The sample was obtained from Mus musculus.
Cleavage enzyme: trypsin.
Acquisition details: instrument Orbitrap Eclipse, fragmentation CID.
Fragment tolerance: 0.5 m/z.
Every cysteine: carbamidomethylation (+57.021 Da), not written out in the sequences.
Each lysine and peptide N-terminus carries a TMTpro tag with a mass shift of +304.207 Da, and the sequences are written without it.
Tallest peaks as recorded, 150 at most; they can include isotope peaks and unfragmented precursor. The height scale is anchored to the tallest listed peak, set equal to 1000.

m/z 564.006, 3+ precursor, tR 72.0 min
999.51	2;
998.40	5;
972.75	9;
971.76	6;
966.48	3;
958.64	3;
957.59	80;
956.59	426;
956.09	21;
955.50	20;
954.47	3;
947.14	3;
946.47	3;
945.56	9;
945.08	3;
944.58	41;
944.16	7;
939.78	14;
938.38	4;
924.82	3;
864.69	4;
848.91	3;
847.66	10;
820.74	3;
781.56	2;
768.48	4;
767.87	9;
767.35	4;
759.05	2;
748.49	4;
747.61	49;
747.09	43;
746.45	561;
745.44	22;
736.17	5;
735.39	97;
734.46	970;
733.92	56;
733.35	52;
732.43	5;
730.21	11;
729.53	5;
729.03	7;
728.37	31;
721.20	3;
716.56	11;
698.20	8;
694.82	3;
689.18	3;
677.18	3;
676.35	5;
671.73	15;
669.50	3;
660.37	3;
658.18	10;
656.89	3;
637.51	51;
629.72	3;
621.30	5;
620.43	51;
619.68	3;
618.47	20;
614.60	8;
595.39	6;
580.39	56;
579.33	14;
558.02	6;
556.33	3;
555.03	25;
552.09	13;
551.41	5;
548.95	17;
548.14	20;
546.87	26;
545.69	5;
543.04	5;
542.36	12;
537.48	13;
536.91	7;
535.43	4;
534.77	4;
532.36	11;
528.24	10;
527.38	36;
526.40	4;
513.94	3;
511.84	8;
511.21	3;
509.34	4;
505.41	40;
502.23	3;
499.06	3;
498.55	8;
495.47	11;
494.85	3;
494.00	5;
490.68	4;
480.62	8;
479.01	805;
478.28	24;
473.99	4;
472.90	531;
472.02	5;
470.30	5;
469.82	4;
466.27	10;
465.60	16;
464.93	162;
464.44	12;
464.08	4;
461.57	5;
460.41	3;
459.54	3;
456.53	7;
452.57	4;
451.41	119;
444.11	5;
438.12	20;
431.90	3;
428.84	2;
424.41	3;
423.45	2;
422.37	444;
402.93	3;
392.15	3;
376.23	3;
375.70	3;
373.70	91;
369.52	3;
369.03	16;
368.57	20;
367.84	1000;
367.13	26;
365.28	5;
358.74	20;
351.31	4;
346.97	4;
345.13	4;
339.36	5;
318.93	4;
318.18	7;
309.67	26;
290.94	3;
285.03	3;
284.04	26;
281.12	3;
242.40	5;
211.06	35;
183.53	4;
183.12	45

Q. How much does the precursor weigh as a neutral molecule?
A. From (m/z − 1.00728) × 3 we get 1688.996 Da.

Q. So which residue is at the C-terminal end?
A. Residue: lysine (K).

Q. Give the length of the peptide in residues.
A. Peptide length = 10 residues.

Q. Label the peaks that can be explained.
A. [(451.41, "y1"), (580.39, "y2"), (637.51, "y3"), (734.46, "y4"), (367.84, "y4++"), (944.58, "y6"), (472.90, "y6++"), (505.41, "b2"), (746.45, "b4"), (373.70, "b4++"), (422.37, "b5++"), (956.59, "b6"), (479.01, "b6++"), (527.38, "b7++"), (728.37, "b4-H2O"), (546.87, "b8-H2O++"), (452.57, "y1 isotope"), (735.39, "y4 isotope"), (957.59, "b6 isotope")]

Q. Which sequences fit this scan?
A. AELQPLPGEK (0.99)

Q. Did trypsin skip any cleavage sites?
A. Missed sites: 0.

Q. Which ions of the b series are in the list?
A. b2, b4, b5, b6 and b7.

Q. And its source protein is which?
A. Protein MGARP (Mgarp, Q8VI64), residues 87 to 96.